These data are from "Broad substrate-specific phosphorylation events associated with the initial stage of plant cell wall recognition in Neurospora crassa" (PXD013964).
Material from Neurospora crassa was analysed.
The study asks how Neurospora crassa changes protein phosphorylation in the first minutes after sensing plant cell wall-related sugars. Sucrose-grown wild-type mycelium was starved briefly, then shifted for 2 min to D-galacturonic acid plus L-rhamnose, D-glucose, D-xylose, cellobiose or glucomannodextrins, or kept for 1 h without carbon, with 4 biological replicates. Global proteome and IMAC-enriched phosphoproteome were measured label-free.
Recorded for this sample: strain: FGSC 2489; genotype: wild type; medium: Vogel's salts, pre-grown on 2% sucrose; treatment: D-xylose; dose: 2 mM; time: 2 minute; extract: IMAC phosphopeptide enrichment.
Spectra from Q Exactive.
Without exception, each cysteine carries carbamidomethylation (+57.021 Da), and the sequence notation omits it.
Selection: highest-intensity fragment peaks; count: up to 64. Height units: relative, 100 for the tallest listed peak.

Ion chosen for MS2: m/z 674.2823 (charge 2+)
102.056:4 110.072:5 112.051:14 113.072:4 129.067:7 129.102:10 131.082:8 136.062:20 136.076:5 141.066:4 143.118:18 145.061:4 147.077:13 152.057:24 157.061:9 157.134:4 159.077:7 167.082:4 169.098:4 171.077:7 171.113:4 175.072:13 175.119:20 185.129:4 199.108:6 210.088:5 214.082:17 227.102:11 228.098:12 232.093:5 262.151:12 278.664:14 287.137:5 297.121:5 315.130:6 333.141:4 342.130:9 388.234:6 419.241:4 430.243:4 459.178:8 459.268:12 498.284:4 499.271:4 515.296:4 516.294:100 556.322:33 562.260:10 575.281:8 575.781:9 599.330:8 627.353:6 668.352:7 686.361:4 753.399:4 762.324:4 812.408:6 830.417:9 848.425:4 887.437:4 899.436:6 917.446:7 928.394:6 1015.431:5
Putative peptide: SSGTSGSST[Phospho]PPFR, probability 80%; else SSGTSGSS[Phospho]TPPFR, probability 10%
These differ only in where the modification sits.
Observed mass: 1346.550 Da
Peaks accounted for for the first candidate:
147.077	a(2)+
157.061	b(2)-H2O+
175.072	b(2)+
175.119	y(1)+
214.082	b(3)-H2O+
232.093	b(3)+
315.130	b(4)-H2O+
333.141	b(4)+
419.241	y(3)+
498.284	y(4)-H2O+
499.271	y(4)-NH3+
516.294	y(4)+
599.330	y(5)-H3PO4+
686.361	y(6)-H3PO4+
830.417	y(8)-H3PO4+
917.446	y(9)-H3PO4+
928.394	y(8)+
1015.431	y(9)+